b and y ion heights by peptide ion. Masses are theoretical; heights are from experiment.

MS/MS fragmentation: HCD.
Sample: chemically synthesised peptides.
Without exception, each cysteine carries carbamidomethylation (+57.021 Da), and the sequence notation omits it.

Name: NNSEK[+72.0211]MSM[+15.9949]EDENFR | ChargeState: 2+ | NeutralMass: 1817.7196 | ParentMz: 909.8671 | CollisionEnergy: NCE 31
m/z	Rel. Int.	ion
1590.641	7	y12
1503.609	7	y11
1374.566	27	y10
1254.461	4	b10
1174.450	66	y9
1043.410	73	y8
956.378	21	y7
809.342	57	y6
776.324	10	b6
687.787	12	y10^2
680.300	48	y5
645.284	26	b5
565.273	35	y4
522.209	1	y8^2
445.168	24	b4
436.230	34	y3
322.187	10	y2
316.125	31	b3
229.093	92	b2
175.119	100	y1

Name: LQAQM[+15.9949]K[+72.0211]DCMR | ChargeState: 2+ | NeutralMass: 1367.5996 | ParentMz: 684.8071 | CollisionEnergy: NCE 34
m/z	Rel. Int.	ion
903.424	2	b7
441.246	4	b4
313.187	23	b3
306.159	11	y2
242.150	100	b2
175.119	26	y1

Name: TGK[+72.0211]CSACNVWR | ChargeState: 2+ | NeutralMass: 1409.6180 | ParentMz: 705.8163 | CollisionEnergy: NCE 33
m/z	Rel. Int.	ion
574.310	20	y4
519.223	3	b4
460.267	12	y3
361.198	46	y2
359.193	100	b3
175.119	33	y1
159.076	9	b2

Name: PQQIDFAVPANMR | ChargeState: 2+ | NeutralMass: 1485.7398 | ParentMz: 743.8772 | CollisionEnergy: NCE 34
m/z	Rel. Int.	ion
1389.694	4	y12
1261.636	64	y11
1133.577	60	y10
1020.493	93	y9
905.466	73	y8
899.462	5	b8
800.394	5	b7
758.398	42	y7
729.357	2	b6
695.351	1	y12^2
687.361	32	y6
588.292	100	y5
582.288	11	b5
491.239	3	y4
467.261	13	b4
420.202	3	y3
354.177	75	b3
306.159	3	y2
226.119	88	b2
175.119	17	y1

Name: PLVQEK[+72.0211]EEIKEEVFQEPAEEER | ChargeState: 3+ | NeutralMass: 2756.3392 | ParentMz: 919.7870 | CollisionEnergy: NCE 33
m/z	Rel. Int.	ion
1491.660	27	y12
1233.575	28	y10
1134.506	69	y9
987.438	34	y8
859.379	35	y7
730.337	100	y6
438.271	14	b4
310.213	21	b3
304.162	16	y2
211.144	77	b2
175.119	78	y1

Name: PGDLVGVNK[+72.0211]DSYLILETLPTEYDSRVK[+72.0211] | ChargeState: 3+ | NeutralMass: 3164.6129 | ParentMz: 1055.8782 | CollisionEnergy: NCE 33
m/z	Rel. Int.	ion
1543.800	55	b14
1430.716	54	b13
1317.632	49	b12
1154.569	47	b11
1067.537	74	b10
952.510	26	b9
676.362	43	y5
638.351	48	b7
482.261	100	b5
383.193	37	b4
270.108	35	b3

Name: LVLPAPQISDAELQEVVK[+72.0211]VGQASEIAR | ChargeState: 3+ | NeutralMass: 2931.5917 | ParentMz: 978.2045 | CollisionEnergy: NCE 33
m/z	Rel. Int.	ion
1802.990	2	b17
1703.921	2	b16
1698.938	1	y15
1604.853	3	b15
1585.854	2	y14
1475.810	2	b14
1457.796	6	y13
1347.752	6	b13
1328.753	10	y12
1304.185	1	y24^2
1234.668	18	b12
1229.685	30	y11
1220.140	1	y22^2
1179.649	1	b22^2
1130.616	35	y10
1105.625	3	b11
1051.591	2	b19^2
1034.588	2	b10
930.500	52	y9
919.561	1	b9
914.494	1	y16^2
832.529	7	b8
831.432	100	y8
774.410	15	y7
719.445	3	b7
646.352	14	y6
575.315	14	y5
565.812	2	y10^2
494.334	7	b5
488.283	7	y4
423.297	2	b4
359.240	8	y3
326.244	8	b3
246.156	9	y2
213.160	22	b2
175.119	14	y1

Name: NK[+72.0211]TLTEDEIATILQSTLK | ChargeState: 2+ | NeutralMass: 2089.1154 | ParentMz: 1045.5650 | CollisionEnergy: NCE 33
m/z	Rel. Int.	ion
1775.964	12	y16
1674.916	12	y15
1561.832	25	y14
1460.784	15	y13
1331.742	19	y12
1216.715	10	y11
1187.579	1	b10
1116.542	2	b9
1087.672	13	y10
1003.458	4	b8
974.588	32	y9
903.551	20	y8
874.415	3	b7
802.503	11	y7
759.388	2	b6
689.419	31	y6
630.346	4	b5
576.335	16	y5
529.298	3	b4
448.277	17	y4
416.214	26	b3
361.245	5	y3
315.166	100	b2
260.197	4	y2
147.113	4	y1